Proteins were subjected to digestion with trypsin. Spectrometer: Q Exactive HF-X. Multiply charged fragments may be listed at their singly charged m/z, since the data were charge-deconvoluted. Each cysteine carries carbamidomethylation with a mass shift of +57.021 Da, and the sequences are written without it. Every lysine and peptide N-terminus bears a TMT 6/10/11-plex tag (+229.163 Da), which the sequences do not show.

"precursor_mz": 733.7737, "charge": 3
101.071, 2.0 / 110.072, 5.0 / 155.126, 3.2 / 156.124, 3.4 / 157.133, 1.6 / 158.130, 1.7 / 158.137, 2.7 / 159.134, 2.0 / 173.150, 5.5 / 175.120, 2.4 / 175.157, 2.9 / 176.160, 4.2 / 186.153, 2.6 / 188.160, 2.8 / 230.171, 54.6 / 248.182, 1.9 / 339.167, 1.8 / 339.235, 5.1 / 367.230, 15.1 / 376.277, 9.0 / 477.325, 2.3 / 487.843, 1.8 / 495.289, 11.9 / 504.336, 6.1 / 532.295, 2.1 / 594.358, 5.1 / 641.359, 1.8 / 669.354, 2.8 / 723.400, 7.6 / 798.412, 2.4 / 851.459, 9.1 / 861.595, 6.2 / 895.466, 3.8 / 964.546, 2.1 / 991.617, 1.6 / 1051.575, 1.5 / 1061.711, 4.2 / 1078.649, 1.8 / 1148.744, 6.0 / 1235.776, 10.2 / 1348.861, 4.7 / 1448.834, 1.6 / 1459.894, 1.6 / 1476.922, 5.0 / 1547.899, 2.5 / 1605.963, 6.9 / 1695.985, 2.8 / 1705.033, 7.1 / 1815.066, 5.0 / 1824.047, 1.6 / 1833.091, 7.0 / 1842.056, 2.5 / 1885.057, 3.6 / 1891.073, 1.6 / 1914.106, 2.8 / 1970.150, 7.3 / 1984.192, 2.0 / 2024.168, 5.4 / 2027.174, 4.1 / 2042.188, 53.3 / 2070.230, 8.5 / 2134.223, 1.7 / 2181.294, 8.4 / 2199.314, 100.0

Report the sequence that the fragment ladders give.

In neutral form, the 3+ precursor at m/z 733.7737 has a mass of 2198.299 Da.

The y series is read from the C-terminus and starts from water plus a proton (19.018):
y1 376.277: +357.259 = K(+229.16)
y2 504.336: +128.059 = Q
y3 861.595: +357.259 = K(+229.16)
y5 1061.711: +200.116 = a mass that would fit L/I + S, or T + V
y6 1148.744: +87.033 = S
y7 1235.776: +87.032 = S
y8 1348.861: +113.085 = L/I
y9 1476.922: +128.061 = Q
y10 1605.963: +129.041 = E
y11 1705.033: +99.070 = V
y12 1833.091: +128.058 = Q
Whole peptide (MH+) minus the last y ion: 366.22 = H with the terminal +229.16

b ions: N-terminus first, starting mass one proton (1.007):
b1 367.230: +366.223 = H with the terminal +229.16
b2 495.289: +128.059 = Q
b3 594.358: +99.069 = V
b4 723.400: +129.042 = E
b5 851.459: +128.059 = Q
b6 964.546: +113.087 = L/I
b7 1051.575: +87.029 = S
b? 1695.985: +644.410 = a gap that this step does not resolve
b? 1824.047: +128.062 = Q
Taking water and the last b ion from MH+ leaves 357.25 = K(+229.16)

So far the sequence reads HQVEQLSS[200.116 Da]KQK, with masses in place of the unread parts. Any L could be I.

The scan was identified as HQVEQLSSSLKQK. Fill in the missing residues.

Gap 200.116 -> SL (200.116)
Whole peptide: calculated 2198.299 Da, measured 2198.299.

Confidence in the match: 99%
Fragment annotation:
| m/z | ion |
|---|---|
| 376.277 | y_1 |
| 504.336 | y_2 |
| 861.595 | y_3 |
| 487.843 | y_4(2+) |
| 1061.711 | y_5 |
| 1148.744 | y_6 |
| 1235.776 | y_7 |
| 1348.861 | y_8 |
| 1476.922 | y_9 |
| 1605.963 | y_10 |
| 1705.033 | y_11 |
| 1833.091 | y_12 |
| 367.230 | b_1 |
| 495.289 | b_2 |
| 594.358 | b_3 |
| 723.400 | b_4 |
| 851.459 | b_5 |
| 964.546 | b_6 |
| 1051.575 | b_7 |
| 1695.985 | b_11 |
| 1824.047 | b_12 |
| 1459.894 | y_9-NH3 |
| 1815.066 | y_12-H2O |
| 339.235 | a_1 |
| 2199.314 | parent |
| 101.071 | imm(Q) |
| 110.072 | imm(H) |
| 230.171 | intact tag |